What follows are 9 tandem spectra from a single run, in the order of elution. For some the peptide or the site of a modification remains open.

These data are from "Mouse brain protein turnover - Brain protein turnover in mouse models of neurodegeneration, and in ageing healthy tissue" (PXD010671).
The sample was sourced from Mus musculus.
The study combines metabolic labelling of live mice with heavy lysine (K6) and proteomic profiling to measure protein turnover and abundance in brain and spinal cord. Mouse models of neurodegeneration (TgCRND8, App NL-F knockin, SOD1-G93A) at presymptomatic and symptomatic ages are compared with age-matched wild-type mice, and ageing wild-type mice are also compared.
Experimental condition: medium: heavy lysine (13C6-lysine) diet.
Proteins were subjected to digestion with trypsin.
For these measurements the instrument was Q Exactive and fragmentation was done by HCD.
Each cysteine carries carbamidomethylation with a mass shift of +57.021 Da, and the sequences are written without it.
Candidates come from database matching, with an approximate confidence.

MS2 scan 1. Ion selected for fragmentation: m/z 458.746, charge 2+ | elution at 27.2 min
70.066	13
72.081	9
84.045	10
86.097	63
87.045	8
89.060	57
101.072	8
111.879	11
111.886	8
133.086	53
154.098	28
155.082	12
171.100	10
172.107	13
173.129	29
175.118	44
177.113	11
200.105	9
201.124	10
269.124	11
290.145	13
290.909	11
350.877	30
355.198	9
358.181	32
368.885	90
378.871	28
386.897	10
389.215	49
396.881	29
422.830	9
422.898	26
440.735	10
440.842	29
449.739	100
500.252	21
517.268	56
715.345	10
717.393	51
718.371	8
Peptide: QASLQVDR [confident, 99%]
PTMs: none
Observed mass: 915.477 Da
Fragment annotation:
- 449.739: prec-H2O++
- 86.097: Imm-L/I
- 517.268: y4
- 717.393: y6
- 389.215: y3
- 175.118: y1
- 173.129: internal SL-CO
- 500.252: y4-NH3
- 290.145: y2
- 172.107: a2
- 269.124: b3-H2O
- 84.045: Imm-Q-NH3
- 201.124: internal SL
- 72.081: Imm-V
- 200.105: b2
- 101.072: a1

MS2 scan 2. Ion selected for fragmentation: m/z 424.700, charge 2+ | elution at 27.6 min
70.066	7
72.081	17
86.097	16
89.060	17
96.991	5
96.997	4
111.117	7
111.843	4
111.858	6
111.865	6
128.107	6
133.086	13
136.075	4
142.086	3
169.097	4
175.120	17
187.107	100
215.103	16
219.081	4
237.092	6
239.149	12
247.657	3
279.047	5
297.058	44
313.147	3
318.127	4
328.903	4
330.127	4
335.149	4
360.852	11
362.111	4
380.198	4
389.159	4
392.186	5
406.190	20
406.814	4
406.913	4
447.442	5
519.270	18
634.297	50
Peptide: DVDLACR [fairly confident, 85%] / DVDIACR [doubtful, 15%]
Leucine and isoleucine cannot be told apart here.
PTMs: only the fixed ones
Observed mass: 847.385 Da
Fragment annotation for the first candidate:
- 187.107: a2
- 634.297: y5
- 406.190: y3
- 519.270: y4
- 72.081: Imm-V
- 175.120: y1
- 86.097: Imm-L/I
- 215.103: b2
- 389.159: y3-NH3
- 335.149: y2
- 318.127: y2-NH3
- 330.127: b3

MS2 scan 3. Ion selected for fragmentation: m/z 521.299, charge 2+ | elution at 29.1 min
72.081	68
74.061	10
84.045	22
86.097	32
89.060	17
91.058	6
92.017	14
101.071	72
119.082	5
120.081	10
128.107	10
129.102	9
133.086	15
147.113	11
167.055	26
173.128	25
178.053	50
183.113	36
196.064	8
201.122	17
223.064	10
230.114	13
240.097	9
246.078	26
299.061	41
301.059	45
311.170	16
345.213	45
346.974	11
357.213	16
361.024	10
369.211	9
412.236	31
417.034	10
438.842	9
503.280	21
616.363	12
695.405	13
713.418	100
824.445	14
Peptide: VTQPLGTPTK [confident, 99%]
PTMs: none
Observed mass: 1040.583 Da
Fragment annotation:
- 713.418: y7
- 101.071: Imm-Q
- 72.081: Imm-V
- 345.213: y3
- 183.113: b2-H2O
- 86.097: Imm-L/I
- 412.236: y8-H2O++
- 173.128: a2
- 84.045: Imm-Q-NH3
- 503.280: y5
- 201.122: b2
- 357.213: y7++
- 311.170: b3-H2O
- 824.445: y8-NH3
- 230.114: internal TQ
- 695.405: y7-H2O
- 616.363: y6
- 147.113: y1
- 74.061: Imm-T
- 369.211: internal PLGT
- 129.102: y1-H2O

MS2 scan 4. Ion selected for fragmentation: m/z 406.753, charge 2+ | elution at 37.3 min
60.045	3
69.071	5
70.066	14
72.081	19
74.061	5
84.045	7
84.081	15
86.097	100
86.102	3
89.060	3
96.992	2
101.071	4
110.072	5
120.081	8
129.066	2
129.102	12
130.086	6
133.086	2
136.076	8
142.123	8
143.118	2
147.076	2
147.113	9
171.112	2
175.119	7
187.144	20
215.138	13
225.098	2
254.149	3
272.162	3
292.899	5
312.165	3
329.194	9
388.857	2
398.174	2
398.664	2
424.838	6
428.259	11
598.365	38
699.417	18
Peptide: ITGLVGPR [confident, 99%]
PTMs: none
Observed mass: 811.491 Da
Fragment annotation:
- 86.097: Imm-L/I
- 598.365: y6
- 187.144: a2
- 72.081: Imm-V
- 699.417: y7
- 70.066: Imm-P
- 215.138: b2
- 428.259: y4
- 329.194: y3
- 175.119: y1
- 74.061: Imm-T
- 312.165: y3-NH3
- 272.162: b3
- 254.149: b3-H2O
- 143.118: internal GL-CO
- 171.112: internal GL

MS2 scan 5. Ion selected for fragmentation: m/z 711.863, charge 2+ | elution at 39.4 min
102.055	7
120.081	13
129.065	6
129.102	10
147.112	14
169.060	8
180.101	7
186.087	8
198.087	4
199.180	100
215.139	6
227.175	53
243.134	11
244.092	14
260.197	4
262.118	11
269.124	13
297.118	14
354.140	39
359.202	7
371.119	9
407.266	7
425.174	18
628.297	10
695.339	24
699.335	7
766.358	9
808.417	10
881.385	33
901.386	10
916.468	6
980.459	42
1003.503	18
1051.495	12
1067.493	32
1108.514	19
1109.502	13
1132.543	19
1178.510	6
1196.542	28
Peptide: LLESGDLSM(ox)NSIK [confident, 99%]
PTMs: oxidation on M9
Observed mass: 1421.711 Da
Fragment annotation:
- 199.180: a2
- 227.175: b2
- 980.459: y9
- 1067.493: y10
- 1196.542: y11
- 695.339: y6
- 1132.543: y11-CH4SO
- 1003.503: y10-CH4SO
- 147.112: y1
- 243.134: internal LE
- 129.102: y1-H2O
- 808.417: y7
- 102.055: Imm-E
- 215.139: internal LE-CO
- 916.468: y9-CH4SO
- 260.197: y2

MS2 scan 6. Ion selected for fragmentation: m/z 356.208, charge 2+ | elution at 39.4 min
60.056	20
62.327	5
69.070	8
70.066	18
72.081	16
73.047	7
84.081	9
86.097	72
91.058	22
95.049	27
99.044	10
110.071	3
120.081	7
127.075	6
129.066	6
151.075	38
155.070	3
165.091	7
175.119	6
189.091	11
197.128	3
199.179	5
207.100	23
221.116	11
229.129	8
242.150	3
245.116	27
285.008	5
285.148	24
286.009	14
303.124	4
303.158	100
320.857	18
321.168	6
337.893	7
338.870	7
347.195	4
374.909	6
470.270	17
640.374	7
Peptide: GAITPPR [leaning, 75%]
Observed mass: 710.401 Da
Fragment annotation:
- 86.097: Imm-L/I
- 70.066: Imm-P
- 470.270: y4
- 129.066: b2
- 175.119: y1
- 242.150: b3

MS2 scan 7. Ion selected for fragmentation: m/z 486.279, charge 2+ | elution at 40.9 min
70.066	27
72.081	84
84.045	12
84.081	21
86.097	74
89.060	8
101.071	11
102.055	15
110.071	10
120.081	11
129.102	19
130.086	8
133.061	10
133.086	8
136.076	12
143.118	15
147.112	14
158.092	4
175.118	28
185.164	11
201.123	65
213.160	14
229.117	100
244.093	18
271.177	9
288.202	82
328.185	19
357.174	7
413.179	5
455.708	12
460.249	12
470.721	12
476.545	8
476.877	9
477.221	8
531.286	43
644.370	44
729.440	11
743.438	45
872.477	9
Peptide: VEVLAGDLR [confident, 99%]
PTMs: none
Observed mass: 970.543 Da
Fragment annotation:
- 229.117: b2
- 72.081: Imm-V
- 288.202: y2
- 86.097: Imm-L/I
- 201.123: a2
- 743.438: y7
- 644.370: y6
- 531.286: y5
- 175.118: y1
- 328.185: b3
- 244.093: internal AGD
- 102.055: Imm-E
- 213.160: internal VL
- 84.045: Imm-E-H2O
- 460.249: y4
- 185.164: internal VL-CO
- 872.477: y8
- 271.177: y2-NH3
- 357.174: internal LAGD
- 158.092: y1-NH3

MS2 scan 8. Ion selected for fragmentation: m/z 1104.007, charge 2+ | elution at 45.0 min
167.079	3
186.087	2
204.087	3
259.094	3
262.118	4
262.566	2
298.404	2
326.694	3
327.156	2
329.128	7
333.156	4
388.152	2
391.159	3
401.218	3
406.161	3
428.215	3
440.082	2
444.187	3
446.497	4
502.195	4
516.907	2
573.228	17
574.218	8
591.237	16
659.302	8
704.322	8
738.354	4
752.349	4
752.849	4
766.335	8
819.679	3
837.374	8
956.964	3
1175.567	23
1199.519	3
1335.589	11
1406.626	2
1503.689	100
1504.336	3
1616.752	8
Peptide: EEFNALPACPIQATCEAASK [fairly confident, 90%]
PTMs: only the fixed ones
Observed mass: 2205.999 Da
Fragment annotation:
- 1503.689: y14
- 1175.567: y11
- 573.228: b5-H2O
- 591.237: b5
- 1335.589: y12
- 659.302: y12-H2O++
- 574.218: b5-NH3
- 837.374: y8
- 1616.752: y15
- 704.322: b6
- 766.335: y7
- 329.128: internal PAC
- 752.849: y14++ isotope
- 752.349: y14++
- 333.156: internal FNA
- 262.118: internal FN
- 502.195: b4-H2O
- 406.161: b3
- 259.094: b2
- 391.159: internal EFN
- 388.152: b3-H2O
- 1406.626: y13
- 186.087: internal NA

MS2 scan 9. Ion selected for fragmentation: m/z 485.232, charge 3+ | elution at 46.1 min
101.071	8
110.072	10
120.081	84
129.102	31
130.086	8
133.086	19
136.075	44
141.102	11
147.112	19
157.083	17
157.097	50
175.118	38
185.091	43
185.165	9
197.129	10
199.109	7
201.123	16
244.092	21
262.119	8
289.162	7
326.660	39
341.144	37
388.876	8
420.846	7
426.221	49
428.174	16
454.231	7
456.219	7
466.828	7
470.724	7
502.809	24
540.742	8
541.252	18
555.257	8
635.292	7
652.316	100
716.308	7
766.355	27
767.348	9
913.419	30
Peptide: SPAGDIFNPEHNR [confident, 99%]
PTMs: none
Observed mass: 1452.674 Da
Fragment annotation:
- 652.316: y5
- 120.081: Imm-F
- 157.097: a2
- 426.221: y3
- 185.091: b2
- 326.660: y5++
- 175.118: y1
- 341.144: internal NPE
- 913.419: y7
- 766.355: y6
- 244.092: internal AGD
- 541.252: b6
- 428.174: b5
- 110.072: Imm-H
- 262.119: internal FN
- 555.257: y4
- 635.292: y11++
- 456.219: y12+++
- 289.162: y2
- 454.231: internal PAGDI